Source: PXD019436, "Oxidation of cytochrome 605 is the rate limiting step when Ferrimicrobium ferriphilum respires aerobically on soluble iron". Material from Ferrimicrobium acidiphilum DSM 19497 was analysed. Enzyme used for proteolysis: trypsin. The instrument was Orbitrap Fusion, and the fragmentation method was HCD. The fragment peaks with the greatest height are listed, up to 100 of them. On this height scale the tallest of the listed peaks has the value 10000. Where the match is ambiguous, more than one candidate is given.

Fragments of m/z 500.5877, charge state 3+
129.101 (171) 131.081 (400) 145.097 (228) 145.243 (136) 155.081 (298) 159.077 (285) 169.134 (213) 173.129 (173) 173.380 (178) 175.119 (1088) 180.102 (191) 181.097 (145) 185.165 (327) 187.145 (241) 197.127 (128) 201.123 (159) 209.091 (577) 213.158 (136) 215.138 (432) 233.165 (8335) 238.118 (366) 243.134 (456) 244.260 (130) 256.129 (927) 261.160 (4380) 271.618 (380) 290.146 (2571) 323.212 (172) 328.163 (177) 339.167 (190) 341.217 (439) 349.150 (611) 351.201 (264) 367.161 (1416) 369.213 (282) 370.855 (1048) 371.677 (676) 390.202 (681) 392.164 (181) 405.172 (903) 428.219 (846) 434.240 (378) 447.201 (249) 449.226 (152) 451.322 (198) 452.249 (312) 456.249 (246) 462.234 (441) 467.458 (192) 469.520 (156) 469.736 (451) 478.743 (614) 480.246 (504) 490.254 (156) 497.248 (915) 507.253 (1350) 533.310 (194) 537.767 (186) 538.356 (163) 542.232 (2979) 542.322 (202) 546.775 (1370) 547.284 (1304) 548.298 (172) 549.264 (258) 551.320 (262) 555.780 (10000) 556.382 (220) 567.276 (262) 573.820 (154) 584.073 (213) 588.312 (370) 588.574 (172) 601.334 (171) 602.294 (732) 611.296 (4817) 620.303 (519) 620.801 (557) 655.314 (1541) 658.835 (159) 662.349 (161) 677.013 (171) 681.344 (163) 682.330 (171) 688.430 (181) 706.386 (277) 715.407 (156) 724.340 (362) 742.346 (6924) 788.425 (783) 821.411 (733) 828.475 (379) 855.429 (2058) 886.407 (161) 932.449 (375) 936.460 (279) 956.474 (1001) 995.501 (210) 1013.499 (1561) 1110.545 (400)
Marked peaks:
131.08  GT-CO internal
155.08  PG internal
159.08  GT internal
173.13  IS-CO internal
175.12  y1
187.15  TI-CO internal
197.13  TI-H2O internal
201.12  IS internal
215.14  TI internal
233.17  a2
238.12  PGT-H2O internal
243.13  LE internal
256.13  PGT internal
261.16  b2
271.62  y4²⁺
290.15  y2
328.16  y5²⁺
369.21  PGTI internal
370.86  y10³⁺
371.68  y6²⁺
390.20  b3
405.17  y3
428.22  y7²⁺
469.74  y8-H2O²⁺
478.74  y8²⁺
507.25  y9²⁺
542.23  y4
546.78  y10-H2O²⁺
548.30  b10²⁺
555.78  y10²⁺
611.30  y11-H2O²⁺
620.30  y11²⁺
620.80  y11²⁺ 13C
655.31  y5
724.34  y6-H2O
742.35  y6
855.43  y7
956.47  y8
1013.50  y9
1110.55  y10
Ranking:
#1 FLEPGTISIHDDR (99%)
Modifications: none | Formula: C66H102N18O22 | Calculated monoisotopic mass: 1498.7416 Da | Share of listed intensity explained: 77% | Cleavages seen: 11 of 12 | Protein: Acetophenone carboxylase delta subunit (apc4, A0A0D8FXP2) | Residues: 461-473 | Measured neutral mass: 1498.741 Da